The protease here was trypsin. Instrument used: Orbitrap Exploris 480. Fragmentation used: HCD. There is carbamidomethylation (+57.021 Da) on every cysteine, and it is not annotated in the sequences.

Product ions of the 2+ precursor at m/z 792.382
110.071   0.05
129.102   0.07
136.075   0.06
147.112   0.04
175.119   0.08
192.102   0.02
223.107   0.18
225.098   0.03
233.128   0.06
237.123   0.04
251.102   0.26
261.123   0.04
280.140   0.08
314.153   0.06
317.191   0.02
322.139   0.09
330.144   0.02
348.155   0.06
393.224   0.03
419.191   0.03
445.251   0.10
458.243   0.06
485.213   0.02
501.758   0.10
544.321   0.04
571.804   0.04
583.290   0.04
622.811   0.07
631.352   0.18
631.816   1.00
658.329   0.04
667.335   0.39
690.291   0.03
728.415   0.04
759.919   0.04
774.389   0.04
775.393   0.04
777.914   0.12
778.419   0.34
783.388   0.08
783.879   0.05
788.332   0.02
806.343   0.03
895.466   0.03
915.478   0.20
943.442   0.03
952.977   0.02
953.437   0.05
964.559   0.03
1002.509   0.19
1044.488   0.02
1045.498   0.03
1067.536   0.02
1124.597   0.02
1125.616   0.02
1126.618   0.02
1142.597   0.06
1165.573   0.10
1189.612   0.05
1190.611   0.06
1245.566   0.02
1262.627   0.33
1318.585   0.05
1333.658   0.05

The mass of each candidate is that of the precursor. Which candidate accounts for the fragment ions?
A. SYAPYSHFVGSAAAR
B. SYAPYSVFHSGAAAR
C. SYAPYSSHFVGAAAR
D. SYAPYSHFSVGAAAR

D. The number of matched b and y ions is 18 for A, 16 for B, 17 for C and 20 for D.

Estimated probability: 99%
Explained peaks:
110.071  Imm-H
136.075  Imm-Y
175.119  y1
223.107  a2
225.098  int SH
233.128  int PY-CO
251.102  b2
261.123  int PY
317.191  y3
322.139  b3
330.144  int PYS-H2O
348.155  int PYS
419.191  b4
445.251  y5
458.243  y9^2
485.213  int PYSH
501.758  y10^2
544.321  y6
583.290  y11^2
622.811  y12-H2O^2
631.352  y7
631.816  y12^2
658.329  y13-H2O^2
667.335  y13^2
778.419  y8
788.332  b7-H2O
806.343  b7
915.478  y9
1002.509  y10
1165.573  y11
1262.627  y12
1333.658  y13